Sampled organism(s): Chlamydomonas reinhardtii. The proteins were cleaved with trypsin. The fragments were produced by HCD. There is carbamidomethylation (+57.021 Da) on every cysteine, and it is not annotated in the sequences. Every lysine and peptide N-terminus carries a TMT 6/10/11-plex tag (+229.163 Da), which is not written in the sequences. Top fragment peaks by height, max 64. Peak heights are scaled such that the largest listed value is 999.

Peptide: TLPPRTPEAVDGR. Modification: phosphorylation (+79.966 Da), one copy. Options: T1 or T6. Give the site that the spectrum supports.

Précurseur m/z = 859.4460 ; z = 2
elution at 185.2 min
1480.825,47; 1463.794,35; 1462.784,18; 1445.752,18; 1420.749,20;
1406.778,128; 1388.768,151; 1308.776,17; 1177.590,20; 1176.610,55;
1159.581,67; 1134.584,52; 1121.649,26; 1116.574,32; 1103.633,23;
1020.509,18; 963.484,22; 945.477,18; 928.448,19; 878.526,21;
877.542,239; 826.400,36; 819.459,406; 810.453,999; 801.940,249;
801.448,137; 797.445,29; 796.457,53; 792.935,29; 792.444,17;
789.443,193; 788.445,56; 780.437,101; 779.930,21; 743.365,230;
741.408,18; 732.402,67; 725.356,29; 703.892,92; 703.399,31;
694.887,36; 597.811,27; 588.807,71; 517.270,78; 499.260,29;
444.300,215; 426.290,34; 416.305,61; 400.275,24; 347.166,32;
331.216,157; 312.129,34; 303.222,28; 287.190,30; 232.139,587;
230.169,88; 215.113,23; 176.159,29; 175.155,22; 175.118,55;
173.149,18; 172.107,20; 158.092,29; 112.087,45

When tested against b1+ at 331.216 and b2+ at 444.300, the placement at T6 holds and the placement at T1 does not. With the modification at T6, the peptide reads TLPPRT(ph)PEAVDGR.

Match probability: 99%
Labelled peaks:
- 810.45: precursor-H3PO4++
- 232.14: y2+
- 877.54: b6-H3PO4+
- 743.37: y7+
- 444.30: b2+
- 331.22: b1+
- 1388.77: b11-H3PO4+
- 230.17: intact tag
- 517.27: y5+
- 588.81: y11-H3PO4++
- 416.31: a2+
- 1176.61: y11-H3PO4+
- 175.12: y1+
- 112.09: imm. R-NH3
- 826.40: y8-H3PO4+
- 694.89: b11-H3PO4++
- 426.29: b2-H2O+
- 347.17: y3+
- 158.09: y1-NH3+
- 725.36: y7-H2O+
- 499.26: y5-H2O+
- 303.22: a1+
- 215.11: y2-NH3+
- 1103.63: b8-H3PO4+